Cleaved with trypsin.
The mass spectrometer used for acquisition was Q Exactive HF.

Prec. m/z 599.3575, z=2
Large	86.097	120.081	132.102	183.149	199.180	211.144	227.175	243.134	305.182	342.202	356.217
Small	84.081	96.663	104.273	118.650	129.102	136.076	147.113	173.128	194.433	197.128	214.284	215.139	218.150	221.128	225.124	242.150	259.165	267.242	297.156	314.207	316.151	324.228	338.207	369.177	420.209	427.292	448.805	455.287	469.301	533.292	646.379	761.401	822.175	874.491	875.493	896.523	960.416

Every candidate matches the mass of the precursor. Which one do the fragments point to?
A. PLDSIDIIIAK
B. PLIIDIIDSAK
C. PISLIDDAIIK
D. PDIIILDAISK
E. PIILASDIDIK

Result: B, PLIIDIIDSAK. b and y ions matched in the spectrum: 3 for A, 10 for B, 2 for C, 3 for D and 5 for E.

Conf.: firm
Assignments: y_1 = 147.113, y_2 = 218.150, y_3 = 305.182, y_4 = 420.209, y_5 = 533.292, y_6 = 646.379, y_7 = 761.401, y_8 = 874.491, b_2 = 211.144, b_3 = 324.228, y_1-H2O = 129.102, a_2 = 183.149, LI-CO internal = 199.180, LI internal = 227.175, IDS internal = 316.151, IID internal = 342.202, LIID internal = 455.287, immonium K-NH3 = 84.081, immonium L/I = 86.097